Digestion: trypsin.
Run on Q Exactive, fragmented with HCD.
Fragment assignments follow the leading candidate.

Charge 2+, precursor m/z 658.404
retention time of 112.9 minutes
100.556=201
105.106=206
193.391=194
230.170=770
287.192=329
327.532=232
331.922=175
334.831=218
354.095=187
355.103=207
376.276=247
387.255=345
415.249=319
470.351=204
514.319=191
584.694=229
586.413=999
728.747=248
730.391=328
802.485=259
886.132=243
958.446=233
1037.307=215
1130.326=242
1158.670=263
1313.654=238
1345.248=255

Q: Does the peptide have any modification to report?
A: Yes. Modification(s): a TMT 6/10/11-plex tag on the N-terminus and a TMT 6/10/11-plex tag on K8.

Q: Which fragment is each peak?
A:
  376.276 y1 +K[TMT6plex]
  586.413 y3 +PL
  802.485 y5 +SE
  287.192 b1 +[TMT6plex]-G
  415.249 b2 +Q
  514.319 b3 +V
  730.391 b5 +SE
  387.255 a2
  230.170 tag ion

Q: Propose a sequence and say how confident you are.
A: [TMT6plex]-GQVSEPLK[TMT6plex] (98%)

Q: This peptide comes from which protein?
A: hexokinase (HK1, G1SRI8), residues 774 to 781.

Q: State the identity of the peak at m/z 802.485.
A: At m/z 802.485 the ion is y5, which denotes the last 5 residues (SEPLK), charge 1+.